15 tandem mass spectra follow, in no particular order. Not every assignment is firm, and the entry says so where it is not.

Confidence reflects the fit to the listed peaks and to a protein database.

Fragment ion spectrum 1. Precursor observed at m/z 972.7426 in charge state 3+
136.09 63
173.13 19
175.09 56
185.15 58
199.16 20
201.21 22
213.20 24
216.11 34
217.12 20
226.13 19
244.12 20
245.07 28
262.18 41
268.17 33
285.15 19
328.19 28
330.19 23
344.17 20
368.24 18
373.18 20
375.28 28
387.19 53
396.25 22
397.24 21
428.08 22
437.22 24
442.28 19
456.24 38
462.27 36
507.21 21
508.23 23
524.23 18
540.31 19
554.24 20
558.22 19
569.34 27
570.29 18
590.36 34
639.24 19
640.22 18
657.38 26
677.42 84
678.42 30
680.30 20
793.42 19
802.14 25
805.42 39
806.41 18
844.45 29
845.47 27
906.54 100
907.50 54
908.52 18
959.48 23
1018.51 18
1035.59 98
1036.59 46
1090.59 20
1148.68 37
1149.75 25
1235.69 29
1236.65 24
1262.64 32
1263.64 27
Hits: {"SQS[Phospho]SEGVSSLSSS[Phospho]PSNSLETQSQSLSR": "25%", "SQSS[Phospho]EGVSSLSSS[Phospho]PSNSLETQSQSLSR": "10%", "SQSSEGVSS[Phospho]LSSS[Phospho]PSNSLETQSQSLSR": "10%", "SQSSEGVS[Phospho]SLSSS[Phospho]PSNSLETQSQSLSR": "10%"}
The peaks do not settle the modification site.
Annotated peaks for the leading candidate: 175.09 is y1; 262.18 is y2; 375.28 is y3; 462.27 is y4; 590.36 is y5; 677.42 is y6; 805.42 is y7; 906.54 is y8; 1035.59 is y9; 1148.68 is y10; 1235.69 is y11; 216.11 is b2; 1018.51 is y9-NH3; 802.14 is y15-H3PO4++; 199.16 is b2-NH3; 285.15 is b3-H3PO4; 558.22 is b6-H3PO4; 639.24 is b6-NH3; 657.38 is b7-H3PO4; 1262.64 is b24-H2O++; 678.42 is y6 13C; 806.41 is y7 13C; 907.50 is y8 13C; 1036.59 is y9 13C; 1149.75 is y10 13C; 1236.65 is y11 13C

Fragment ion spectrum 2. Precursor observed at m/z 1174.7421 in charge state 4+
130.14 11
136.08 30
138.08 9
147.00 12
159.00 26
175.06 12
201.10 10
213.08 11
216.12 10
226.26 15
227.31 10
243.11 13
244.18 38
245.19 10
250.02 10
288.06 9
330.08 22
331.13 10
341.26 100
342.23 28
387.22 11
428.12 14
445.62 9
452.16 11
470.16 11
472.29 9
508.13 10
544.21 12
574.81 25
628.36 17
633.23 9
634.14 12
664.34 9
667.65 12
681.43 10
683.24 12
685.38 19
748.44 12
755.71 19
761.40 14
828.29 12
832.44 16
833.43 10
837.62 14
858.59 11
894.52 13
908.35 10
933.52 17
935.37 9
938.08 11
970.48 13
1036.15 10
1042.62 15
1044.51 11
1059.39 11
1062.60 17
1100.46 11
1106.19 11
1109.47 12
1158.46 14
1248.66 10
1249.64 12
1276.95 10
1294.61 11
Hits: no peptide assigned

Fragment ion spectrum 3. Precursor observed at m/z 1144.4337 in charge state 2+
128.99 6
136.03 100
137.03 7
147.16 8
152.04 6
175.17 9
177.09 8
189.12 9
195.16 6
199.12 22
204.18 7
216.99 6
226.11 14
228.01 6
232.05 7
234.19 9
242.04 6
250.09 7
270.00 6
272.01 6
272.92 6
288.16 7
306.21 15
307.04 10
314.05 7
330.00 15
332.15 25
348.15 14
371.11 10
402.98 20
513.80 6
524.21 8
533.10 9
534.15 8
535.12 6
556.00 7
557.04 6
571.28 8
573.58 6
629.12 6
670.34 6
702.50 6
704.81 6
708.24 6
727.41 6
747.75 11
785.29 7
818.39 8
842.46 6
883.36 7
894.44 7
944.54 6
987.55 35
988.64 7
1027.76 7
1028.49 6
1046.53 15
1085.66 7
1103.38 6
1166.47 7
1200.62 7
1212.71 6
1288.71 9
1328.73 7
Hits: {"DTDAEDGS[Phospho]EADDERPAWNSK": "98%"}
Formula: C88H131N26O44P
Monoisotopic mass: 2286.8550 Da
Bonds covered: 8 of 19
Annotated peaks: 147.16 is y1; 234.19 is y2; 348.15 is y3; 702.50 is y6; 987.55 is y8; 1288.71 is y11; 332.15 is b3; 402.98 is b4; 1200.62 is y10-NH3; 894.44 is y16-H3PO4++; 199.12 is b2-H2O; 314.05 is b3-H2O; 189.12 is a2; 988.64 is y8 13C

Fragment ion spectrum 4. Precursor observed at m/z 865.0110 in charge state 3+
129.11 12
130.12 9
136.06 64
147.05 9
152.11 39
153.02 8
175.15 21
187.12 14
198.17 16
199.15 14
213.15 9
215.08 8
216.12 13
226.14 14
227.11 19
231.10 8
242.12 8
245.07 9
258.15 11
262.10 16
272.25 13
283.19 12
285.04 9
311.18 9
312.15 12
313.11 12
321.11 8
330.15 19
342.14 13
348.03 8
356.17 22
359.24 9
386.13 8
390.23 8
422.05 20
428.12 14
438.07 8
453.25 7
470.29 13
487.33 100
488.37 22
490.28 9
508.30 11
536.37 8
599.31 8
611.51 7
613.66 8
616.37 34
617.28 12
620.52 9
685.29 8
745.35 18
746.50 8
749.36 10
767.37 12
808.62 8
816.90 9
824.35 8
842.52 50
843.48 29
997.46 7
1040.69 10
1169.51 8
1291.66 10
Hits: {"GGTISAFDGGSDSSSES[Phospho]EPEEPQSR": "65%", "GGTISAFDGGSDSSS[Phospho]ESEPEEPQSR": "10%", "GGTISAFDGGS[Phospho]DSSSESEPEEPQSR": "10%", "GGTISAFDGGSDS[Phospho]SSESEPEEPQSR": "10%"}
The peaks do not settle the modification site.
Annotated peaks for the leading candidate: 175.15 is y1; 262.10 is y2; 390.23 is y3; 616.37 is y5; 745.35 is y6; 842.52 is y7; 216.12 is b3; 749.36 is b8; 620.52 is b14++; 599.31 is y5-NH3; 824.35 is y7-H2O; 1169.51 is y10-H3PO4; 816.90 is y15-H3PO4++; 198.17 is b3-H2O; 311.18 is b4-H2O; 611.51 is b14-H2O++; 470.29 is y4-NH3 or b6-NH3; 487.33 is y4 or b6; 617.28 is y5 13C; 746.50 is y6 13C; 843.48 is y7 13C

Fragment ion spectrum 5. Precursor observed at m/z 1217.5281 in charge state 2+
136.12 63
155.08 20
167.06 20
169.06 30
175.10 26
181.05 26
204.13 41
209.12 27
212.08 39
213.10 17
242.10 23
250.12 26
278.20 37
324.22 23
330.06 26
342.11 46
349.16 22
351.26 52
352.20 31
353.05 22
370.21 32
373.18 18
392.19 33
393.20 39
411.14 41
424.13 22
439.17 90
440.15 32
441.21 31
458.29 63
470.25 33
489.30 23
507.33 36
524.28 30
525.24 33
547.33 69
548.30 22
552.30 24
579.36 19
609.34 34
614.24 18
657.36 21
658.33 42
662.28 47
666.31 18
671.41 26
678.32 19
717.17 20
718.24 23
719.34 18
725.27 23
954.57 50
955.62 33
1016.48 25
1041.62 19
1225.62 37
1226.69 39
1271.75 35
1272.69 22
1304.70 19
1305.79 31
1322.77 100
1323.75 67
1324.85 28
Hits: no reliable match

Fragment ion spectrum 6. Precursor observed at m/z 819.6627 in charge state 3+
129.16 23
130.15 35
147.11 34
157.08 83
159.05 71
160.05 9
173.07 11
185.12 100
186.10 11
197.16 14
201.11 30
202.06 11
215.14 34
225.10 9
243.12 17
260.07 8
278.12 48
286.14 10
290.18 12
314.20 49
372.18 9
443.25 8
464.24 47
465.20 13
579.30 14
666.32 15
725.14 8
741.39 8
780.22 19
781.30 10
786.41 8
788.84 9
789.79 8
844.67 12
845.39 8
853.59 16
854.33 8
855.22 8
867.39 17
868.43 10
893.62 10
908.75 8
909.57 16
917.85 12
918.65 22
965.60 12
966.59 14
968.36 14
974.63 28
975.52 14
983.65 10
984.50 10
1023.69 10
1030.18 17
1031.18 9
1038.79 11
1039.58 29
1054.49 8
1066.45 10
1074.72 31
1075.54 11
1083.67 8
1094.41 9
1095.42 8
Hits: {"IAELEEERS[Phospho]QGS[Phospho]TSNSDWMK": "85%", "IAELEEERS[Phospho]QGST[Phospho]SNSDWMK": "10%"}
The peaks do not settle the modification site.
Formula: C94H151N27O44P2S
Monoisotopic mass: 2455.9604 Da
Bonds covered: 10 of 19
Annotated peaks for the leading candidate: 147.11 is y1; 278.12 is y2; 464.24 is y3; 579.30 is y4; 290.18 is y4++; 666.32 is y5; 780.22 is y6; 867.39 is y7; 968.36 is y8; 185.12 is b2; 314.20 is b3; 260.07 is y2-H2O; 1094.41 is y10-H3PO4; 1039.58 is b9-H3PO4; 157.08 is a2; 286.14 is a3; 786.41 is a7; 159.05 is W immonium; 465.20 is y3 13C; 781.30 is y6 13C; 868.43 is y7 13C

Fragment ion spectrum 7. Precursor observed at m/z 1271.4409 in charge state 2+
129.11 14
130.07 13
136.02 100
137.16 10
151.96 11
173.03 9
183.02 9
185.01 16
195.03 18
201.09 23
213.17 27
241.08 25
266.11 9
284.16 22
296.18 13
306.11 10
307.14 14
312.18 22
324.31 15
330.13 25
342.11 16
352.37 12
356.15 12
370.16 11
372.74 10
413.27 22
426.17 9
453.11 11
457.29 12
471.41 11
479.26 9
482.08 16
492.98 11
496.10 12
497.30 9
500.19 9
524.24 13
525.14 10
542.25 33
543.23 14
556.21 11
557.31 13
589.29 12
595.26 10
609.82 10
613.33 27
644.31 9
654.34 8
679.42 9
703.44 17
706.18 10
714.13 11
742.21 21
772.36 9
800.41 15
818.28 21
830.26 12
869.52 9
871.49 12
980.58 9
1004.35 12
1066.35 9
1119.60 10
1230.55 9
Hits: unidentified

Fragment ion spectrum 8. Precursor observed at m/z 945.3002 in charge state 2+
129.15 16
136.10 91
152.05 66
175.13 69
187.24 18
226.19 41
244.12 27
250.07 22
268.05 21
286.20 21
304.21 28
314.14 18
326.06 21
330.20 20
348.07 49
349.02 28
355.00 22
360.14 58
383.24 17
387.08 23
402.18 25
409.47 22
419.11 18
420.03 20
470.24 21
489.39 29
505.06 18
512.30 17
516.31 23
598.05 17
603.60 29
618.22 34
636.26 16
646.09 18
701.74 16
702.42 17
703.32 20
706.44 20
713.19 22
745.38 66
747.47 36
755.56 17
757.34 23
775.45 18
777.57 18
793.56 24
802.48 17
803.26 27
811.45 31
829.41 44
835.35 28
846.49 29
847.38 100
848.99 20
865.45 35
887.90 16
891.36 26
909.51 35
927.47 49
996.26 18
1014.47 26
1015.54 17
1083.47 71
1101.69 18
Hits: {"SSSSEDS[Phospho]S[Phospho]SEEEEGQR": "15%", "SSSSEDS[Phospho]SS[Phospho]EEEEGQR": "10%", "SSSSEDSS[Phospho]S[Phospho]EEEEGQR": "5%", "S[Phospho]SSSEDSS[Phospho]SEEEEGQR": "5%"}
The peaks do not settle the modification site.
Annotated peaks for the leading candidate: 360.14 is y3; 489.39 is y4; 618.22 is y5; 747.47 is y6; 927.47 is b8; 1014.47 is b9; 286.20 is y2-NH3; 244.12 is b3-H2O; 829.41 is b8-H3PO4; 996.26 is b9-H2O; 175.13 is y1 or b2; 1015.54 is b9 13C

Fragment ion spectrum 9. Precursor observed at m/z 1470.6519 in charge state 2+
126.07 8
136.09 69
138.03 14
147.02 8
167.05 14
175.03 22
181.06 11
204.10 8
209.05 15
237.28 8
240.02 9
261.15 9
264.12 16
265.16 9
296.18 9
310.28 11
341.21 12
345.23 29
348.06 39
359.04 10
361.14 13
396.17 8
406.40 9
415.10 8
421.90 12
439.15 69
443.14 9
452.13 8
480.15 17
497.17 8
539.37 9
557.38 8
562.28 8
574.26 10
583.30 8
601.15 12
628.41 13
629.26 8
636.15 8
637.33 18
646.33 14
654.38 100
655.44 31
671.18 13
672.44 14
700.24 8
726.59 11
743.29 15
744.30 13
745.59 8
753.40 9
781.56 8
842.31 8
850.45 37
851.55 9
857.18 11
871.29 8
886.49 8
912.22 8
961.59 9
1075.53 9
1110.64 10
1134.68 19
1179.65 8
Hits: unassigned

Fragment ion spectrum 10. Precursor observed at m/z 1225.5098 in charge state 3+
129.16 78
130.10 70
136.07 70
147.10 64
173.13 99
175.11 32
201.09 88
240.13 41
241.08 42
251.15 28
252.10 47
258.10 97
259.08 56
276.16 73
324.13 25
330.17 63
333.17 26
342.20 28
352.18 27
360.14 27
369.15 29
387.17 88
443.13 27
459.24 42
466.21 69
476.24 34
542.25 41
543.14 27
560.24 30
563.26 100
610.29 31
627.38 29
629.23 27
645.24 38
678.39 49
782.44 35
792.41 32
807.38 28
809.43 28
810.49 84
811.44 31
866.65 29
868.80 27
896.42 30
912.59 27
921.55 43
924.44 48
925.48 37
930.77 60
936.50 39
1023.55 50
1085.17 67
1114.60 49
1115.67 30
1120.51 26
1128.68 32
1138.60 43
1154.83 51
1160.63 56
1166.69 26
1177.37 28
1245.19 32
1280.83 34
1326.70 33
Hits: {"SLEETLHNVDLS[Phospho]S[Phospho]DDELPRDEEALEDSAEEK": "99%"}
Formula: C144H230N38O70P2
Monoisotopic mass: 3673.5081 Da
Bonds covered: 16 of 30
Annotated peaks: 147.10 is y1; 276.16 is y2; 476.24 is y4; 563.26 is y5; 678.39 is y6; 807.38 is y7; 1120.51 is y10; 930.77 is y16++; 1326.70 is y22++; 201.09 is b2; 330.17 is b3; 459.24 is b4; 560.24 is b5; 810.49 is b7; 924.44 is b8; 1023.55 is b9; 1138.60 is b10; 542.25 is b5-H2O; 792.41 is b7-H2O; 173.13 is a2; 896.42 is a8; 809.43 is y14++ or b20+++; 811.44 is b7 13C

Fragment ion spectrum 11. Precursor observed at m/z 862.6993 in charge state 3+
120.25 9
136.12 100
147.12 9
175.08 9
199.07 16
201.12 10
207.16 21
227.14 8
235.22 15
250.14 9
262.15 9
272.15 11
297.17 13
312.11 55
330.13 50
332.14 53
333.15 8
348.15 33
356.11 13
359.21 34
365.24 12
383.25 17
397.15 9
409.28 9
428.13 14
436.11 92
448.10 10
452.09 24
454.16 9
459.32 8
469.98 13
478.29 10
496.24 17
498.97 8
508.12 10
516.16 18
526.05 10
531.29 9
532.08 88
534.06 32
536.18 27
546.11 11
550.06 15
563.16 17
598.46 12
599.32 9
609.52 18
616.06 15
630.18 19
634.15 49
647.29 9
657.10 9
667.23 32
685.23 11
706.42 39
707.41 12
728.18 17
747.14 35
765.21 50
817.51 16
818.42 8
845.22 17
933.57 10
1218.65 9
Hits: {"YAPTTT[Phospho]PS[Phospho]PEDGFEVQPLHPDK": "70%", "YAPT[Phospho]TTPS[Phospho]PEDGFEVQPLHPDK": "10%", "YAPTT[Phospho]TPS[Phospho]PEDGFEVQPLHPDK": "10%", "YAPTT[Phospho]T[Phospho]PSPEDGFEVQPLHPDK": "5%"}
The peaks do not settle the modification site.
Annotated peaks for the leading candidate: 147.12 is y1; 262.15 is y2; 359.21 is y3; 496.24 is y4; 706.42 is y6; 933.57 is y8; 532.08 is y9++; 634.15 is y11++; 685.23 is y17+++; 235.22 is b2; 332.14 is b3; 478.29 is y4-H2O; 516.16 is b5-H2O; 207.16 is a2; 136.12 is Y immonium; 707.41 is y6 13C

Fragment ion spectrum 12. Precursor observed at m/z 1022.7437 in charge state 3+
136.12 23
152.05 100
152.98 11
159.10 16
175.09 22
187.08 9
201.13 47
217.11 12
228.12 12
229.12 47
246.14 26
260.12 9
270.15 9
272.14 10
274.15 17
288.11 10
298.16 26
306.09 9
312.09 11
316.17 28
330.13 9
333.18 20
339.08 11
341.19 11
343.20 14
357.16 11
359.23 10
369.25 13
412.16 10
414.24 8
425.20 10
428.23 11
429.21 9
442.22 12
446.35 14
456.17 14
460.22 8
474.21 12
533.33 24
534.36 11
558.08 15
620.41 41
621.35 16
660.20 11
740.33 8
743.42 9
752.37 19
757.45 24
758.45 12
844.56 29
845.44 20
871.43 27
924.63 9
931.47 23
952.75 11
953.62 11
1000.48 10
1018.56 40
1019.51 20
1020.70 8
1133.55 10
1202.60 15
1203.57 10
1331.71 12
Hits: {"VESASMTGDSVSEADGNES[Phospho]DSSSHSSLSAR": "60%", "VESASMTGDSVS[Phospho]EADGNESDSSSHSSLSAR": "20%", "VESASMTGDSVSEADGNESDS[Phospho]SSHSSLSAR": "10%", "VESASMTGDS[Phospho]VSEADGNESDSSSHSSLSAR": "5%"}
The peaks do not settle the modification site.
Annotated peaks for the leading candidate: 175.09 is y1; 246.14 is y2; 333.18 is y3; 446.35 is y4; 533.33 is y5; 620.41 is y6; 757.45 is y7; 844.56 is y8; 931.47 is y9; 1018.56 is y10; 1133.55 is y11; 229.12 is b2; 316.17 is b3; 474.21 is b5; 228.12 is y2-H2O; 1000.48 is y10-H2O; 1202.60 is y12-H3PO4; 298.16 is b3-H2O; 369.25 is b4-H2O; 456.17 is b5-H2O; 201.13 is a2; 288.11 is a3; 359.23 is a4; 1331.71 is y26-H2O++ or y13-H3PO4; 534.36 is y5 13C; 621.35 is y6 13C; 758.45 is y7 13C; 845.44 is y8 13C; 1203.57 is y12-H3PO4 13C

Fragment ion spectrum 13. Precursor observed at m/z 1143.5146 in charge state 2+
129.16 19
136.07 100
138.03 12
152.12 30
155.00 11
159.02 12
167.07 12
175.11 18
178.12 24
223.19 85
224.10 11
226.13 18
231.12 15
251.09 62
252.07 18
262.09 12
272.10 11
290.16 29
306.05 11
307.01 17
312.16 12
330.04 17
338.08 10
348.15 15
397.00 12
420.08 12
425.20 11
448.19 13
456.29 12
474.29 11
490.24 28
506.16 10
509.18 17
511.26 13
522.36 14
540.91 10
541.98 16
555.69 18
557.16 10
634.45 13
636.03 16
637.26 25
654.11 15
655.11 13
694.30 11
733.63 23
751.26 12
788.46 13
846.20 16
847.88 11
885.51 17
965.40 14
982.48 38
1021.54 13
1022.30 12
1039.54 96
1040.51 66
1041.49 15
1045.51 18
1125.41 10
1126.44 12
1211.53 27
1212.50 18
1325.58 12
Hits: {"HISSS[Phospho]QELLGDGPPGPGSPMSR": "50%", "HISS[Phospho]SQELLGDGPPGPGSPMSR": "40%", "HIS[Phospho]SSQELLGDGPPGPGSPMSR": "10%"}
The peaks do not settle the modification site.
Annotated peaks for the leading candidate: 175.11 is y1; 262.09 is y2; 490.24 is y4; 788.46 is y8; 885.51 is y9; 982.48 is y10; 1039.54 is y11; 1211.53 is y13; 847.88 is y17++; 251.09 is b2; 338.08 is b3; 425.20 is b4; 965.40 is y10-NH3; 751.26 is b7-H3PO4; 223.19 is a2; 1040.51 is y11 13C; 1212.50 is y13 13C

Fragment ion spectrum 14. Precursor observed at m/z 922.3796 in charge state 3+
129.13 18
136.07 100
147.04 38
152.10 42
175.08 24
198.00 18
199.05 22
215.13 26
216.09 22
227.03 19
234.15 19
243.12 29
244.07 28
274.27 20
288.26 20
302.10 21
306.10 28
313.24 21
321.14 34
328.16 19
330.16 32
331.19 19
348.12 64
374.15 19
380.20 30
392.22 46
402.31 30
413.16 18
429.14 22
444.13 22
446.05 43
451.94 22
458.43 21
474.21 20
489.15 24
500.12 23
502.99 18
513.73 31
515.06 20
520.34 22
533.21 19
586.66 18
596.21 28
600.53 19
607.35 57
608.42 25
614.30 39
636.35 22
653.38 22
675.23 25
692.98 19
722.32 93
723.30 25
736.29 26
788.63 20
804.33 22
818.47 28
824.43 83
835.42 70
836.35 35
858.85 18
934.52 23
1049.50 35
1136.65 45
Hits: {"LEHS[Phospho]KES[Phospho]QESADQSDVIDSQASSK": "45%", "LEHS[Phospho]KESQES[Phospho]ADQSDVIDSQASSK": "40%", "LEHSKES[Phospho]QES[Phospho]ADQSDVIDSQASSK": "10%"}
The peaks do not settle the modification site.
Annotated peaks for the leading candidate: 147.04 is y1; 234.15 is y2; 321.14 is y3; 392.22 is y4; 520.34 is y5; 607.35 is y6; 722.32 is y7; 835.42 is y8; 934.52 is y9; 1049.50 is y10; 1136.65 is y11; 243.12 is b2; 380.20 is b3; 274.27 is b4++; 675.23 is b5; 804.33 is b6; 858.85 is b14++; 129.13 is y1-H2O; 215.13 is a2; 608.42 is y6 13C; 723.30 is y7 13C; 836.35 is y8 13C

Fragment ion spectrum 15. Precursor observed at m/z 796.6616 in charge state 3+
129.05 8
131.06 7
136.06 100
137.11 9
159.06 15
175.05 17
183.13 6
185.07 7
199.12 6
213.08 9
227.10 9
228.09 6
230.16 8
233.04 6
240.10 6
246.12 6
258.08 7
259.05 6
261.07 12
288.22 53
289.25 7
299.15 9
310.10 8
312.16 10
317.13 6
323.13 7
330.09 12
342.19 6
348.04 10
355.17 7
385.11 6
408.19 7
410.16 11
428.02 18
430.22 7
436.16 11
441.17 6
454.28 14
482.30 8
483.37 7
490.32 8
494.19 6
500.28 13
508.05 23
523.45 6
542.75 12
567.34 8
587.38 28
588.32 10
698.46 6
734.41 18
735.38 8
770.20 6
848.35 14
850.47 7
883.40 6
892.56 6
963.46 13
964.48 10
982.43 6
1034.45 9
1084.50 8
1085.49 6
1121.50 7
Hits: {"SASAISSDSIS[Phospho]T[Phospho]SADNFSPDLR": "20%", "SASAISSDS[Phospho]IS[Phospho]TSADNFSPDLR": "20%", "SASAISS[Phospho]DSIS[Phospho]TSADNFSPDLR": "15%", "SASAISSDS[Phospho]IST[Phospho]SADNFSPDLR": "10%"}
The peaks do not settle the modification site.
Annotated peaks for the leading candidate: 175.05 is y1; 288.22 is y2; 500.28 is y4; 587.38 is y5; 734.41 is y6; 848.35 is y7; 963.46 is y8; 1034.45 is y9; 1121.50 is y10; 159.06 is b2; 246.12 is b3; 317.13 is b4; 430.22 is b5; 299.15 is b4-H2O; 131.06 is a2; 588.32 is y5 13C

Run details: The sample was obtained from Mus musculus. Spectra from Orbitrap Fusion Lumos. The fragment scans are low resolution (about ±0.5 m/z).